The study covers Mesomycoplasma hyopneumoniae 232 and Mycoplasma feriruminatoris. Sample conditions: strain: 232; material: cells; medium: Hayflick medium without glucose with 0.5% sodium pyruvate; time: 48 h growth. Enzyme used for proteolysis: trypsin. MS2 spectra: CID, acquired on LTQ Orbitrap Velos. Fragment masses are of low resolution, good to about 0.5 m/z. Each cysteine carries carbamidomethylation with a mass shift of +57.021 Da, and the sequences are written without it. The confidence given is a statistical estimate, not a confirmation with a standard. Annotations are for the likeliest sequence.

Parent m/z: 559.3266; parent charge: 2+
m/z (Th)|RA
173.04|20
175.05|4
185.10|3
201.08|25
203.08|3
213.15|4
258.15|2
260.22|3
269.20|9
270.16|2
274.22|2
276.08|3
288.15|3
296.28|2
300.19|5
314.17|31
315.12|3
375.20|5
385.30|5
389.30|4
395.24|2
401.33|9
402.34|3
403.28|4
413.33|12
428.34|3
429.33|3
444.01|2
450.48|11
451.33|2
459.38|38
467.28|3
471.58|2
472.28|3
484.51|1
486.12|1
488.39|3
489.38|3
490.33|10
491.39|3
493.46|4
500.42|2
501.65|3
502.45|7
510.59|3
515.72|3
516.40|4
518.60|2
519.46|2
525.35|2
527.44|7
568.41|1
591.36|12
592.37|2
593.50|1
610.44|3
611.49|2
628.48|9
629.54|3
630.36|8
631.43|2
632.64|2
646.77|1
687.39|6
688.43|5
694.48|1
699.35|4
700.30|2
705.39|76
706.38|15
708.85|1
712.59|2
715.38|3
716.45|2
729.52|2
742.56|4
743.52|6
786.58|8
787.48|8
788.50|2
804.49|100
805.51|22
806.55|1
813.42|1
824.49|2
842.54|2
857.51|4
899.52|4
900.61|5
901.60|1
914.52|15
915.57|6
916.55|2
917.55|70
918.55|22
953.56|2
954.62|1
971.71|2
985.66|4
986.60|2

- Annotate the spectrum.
  389.30 is y3 | 490.33 is y4 | 591.36 is y5 | 705.39 is y6 | 804.49 is y7 | 917.55 is y8 | 459.38 is y8 2+ | 201.08 is b2 | 314.17 is b3 | 413.33 is b4 | 527.44 is b5 | 628.48 is b6 | 472.28 is y4-H2O | 687.39 is y6-H2O | 899.52 is y8-H2O | 900.61 is y8-NH3 | 450.48 is y8-H2O 2+ | 610.44 is b6-H2O | 173.04 is a2 | 385.30 is a4 | 491.39 is y4 isotope | 592.37 is y5 isotope | 629.54 is b6 isotope | 706.38 is y6 isotope | 805.51 is y7 isotope | 901.60 is y8-NH3 isotope | 918.55 is y8 isotope

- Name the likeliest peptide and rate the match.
  SLIVNTTIEK 99%

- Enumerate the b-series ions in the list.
  b2, b3, b4, b5 and b6.

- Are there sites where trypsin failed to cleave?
  None.

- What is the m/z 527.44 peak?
  The signal at m/z 527.44 corresponds to b5, namely the first 5 residues (SLIVN), charge 1+.

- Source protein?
  Uncharacterized protein (mhp493, Q600G2, Mesomycoplasma hyopneumoniae), residues 1167 to 1176.